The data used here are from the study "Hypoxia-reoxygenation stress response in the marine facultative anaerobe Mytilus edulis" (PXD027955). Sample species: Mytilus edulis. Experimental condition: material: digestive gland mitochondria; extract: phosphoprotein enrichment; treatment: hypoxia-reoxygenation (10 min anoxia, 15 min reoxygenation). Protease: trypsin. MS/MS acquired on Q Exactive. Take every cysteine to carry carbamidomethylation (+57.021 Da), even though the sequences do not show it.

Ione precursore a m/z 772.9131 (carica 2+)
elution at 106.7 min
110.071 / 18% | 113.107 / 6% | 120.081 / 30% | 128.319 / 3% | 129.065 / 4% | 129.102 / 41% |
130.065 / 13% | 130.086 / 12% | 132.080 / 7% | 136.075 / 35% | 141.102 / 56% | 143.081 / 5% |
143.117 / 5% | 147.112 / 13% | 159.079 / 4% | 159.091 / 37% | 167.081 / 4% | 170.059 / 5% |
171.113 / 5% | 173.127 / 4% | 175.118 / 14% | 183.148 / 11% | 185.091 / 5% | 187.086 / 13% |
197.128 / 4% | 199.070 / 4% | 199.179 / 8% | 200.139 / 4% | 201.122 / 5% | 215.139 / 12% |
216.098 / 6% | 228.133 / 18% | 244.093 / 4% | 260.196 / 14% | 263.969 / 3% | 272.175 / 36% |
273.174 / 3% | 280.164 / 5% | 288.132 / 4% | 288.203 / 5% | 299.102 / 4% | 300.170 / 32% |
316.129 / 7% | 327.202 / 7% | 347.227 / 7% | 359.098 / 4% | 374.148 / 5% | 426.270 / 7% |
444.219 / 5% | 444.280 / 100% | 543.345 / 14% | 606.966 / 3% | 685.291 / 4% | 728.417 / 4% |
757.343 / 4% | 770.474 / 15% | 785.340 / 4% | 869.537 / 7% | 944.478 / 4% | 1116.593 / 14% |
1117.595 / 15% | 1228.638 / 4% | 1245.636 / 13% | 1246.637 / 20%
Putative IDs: {"IWESCVNLVPSLK": "99%"}
Mods: only the fixed ones; Elemental formula: C70H113N17O20S; Calculated mass: 1543.8069 Da; Bond coverage: 9 of 12; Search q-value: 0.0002; Protein: DAO (MEDL_40358, A0A8S3T6B5); Organism: Mytilus edulis; Neutral mass: 1543.812 Da; Residues the ladder does not order: I1-W2, S4-C5, N7-L8
Interpreted peaks:
110.071 / 18% = ? | 113.107 / 6% = ? | 120.081 / 30% = ? | 128.319 / 3% = ? | 129.065 / 4% = ? | 129.102 / 41% = y1-H2O |
130.065 / 13% = ? | 130.086 / 12% = y1-NH3 | 132.080 / 7% = ? | 136.075 / 35% = ? | 141.102 / 56% = ? | 143.081 / 5% = ? |
143.117 / 5% = ? | 147.112 / 13% = y1 | 159.079 / 4% = ? | 159.091 / 37% = imm. W | 167.081 / 4% = PS-H2O internal | 170.059 / 5% = ? |
171.113 / 5% = ? | 173.127 / 4% = SL-CO internal | 175.118 / 14% = ? | 183.148 / 11% = ? | 185.091 / 5% = PS internal | 187.086 / 13% = ? |
197.128 / 4% = VP internal | 199.070 / 4% = ? | 199.179 / 8% = ? | 200.139 / 4% = NL-CO internal | 201.122 / 5% = SL internal | 215.139 / 12% = ? |
216.098 / 6% = ? | 228.133 / 18% = NL internal | 244.093 / 4% = ? | 260.196 / 14% = y2 | 263.969 / 3% = ? | 272.175 / 36% = a2 |
273.174 / 3% = ? | 280.164 / 5% = ? | 288.132 / 4% = WE-CO internal | 288.203 / 5% = ? | 299.102 / 4% = ? | 300.170 / 32% = b2 |
316.129 / 7% = WE internal | 327.202 / 7% = VNL internal | 347.227 / 7% = y3 | 359.098 / 4% = ? | 374.148 / 5% = CVN internal | 426.270 / 7% = y4-H2O |
444.219 / 5% = ? | 444.280 / 100% = y4 | 543.345 / 14% = y5 | 606.966 / 3% = ? | 685.291 / 4% = ? | 728.417 / 4% = ? |
757.343 / 4% = b6-H2O | 770.474 / 15% = y7 | 785.340 / 4% = ? | 869.537 / 7% = y8 | 944.478 / 4% = ? | 1116.593 / 14% = y10 |
1117.595 / 15% = y10 isotope | 1228.638 / 4% = y11-NH3 | 1245.636 / 13% = y11 | 1246.637 / 20% = y11 isotope